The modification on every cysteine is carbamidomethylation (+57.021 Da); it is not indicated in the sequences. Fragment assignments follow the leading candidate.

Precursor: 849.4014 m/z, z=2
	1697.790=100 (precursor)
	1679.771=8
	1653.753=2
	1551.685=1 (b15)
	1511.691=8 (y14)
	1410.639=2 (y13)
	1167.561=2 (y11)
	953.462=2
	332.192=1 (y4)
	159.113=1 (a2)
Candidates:
* SVTNEDVTQEQLGGAK and a sodium ion in place of a proton (+21.982 Da), position not fixed by the fragments	0.40
Observed mass: 1696.788 Da

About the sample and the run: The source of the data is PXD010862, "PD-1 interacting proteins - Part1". Derived from Mus musculus. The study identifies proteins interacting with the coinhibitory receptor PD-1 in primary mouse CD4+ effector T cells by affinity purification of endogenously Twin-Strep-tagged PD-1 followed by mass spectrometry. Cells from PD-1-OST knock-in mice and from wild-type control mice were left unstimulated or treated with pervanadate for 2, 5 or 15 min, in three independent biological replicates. The protein sample was treated with trypsin for digestion. The instrument in this experiment was Orbitrap Fusion Lumos. Where isotope peaks gave a fragment's charge, it was converted to its singly charged m/z.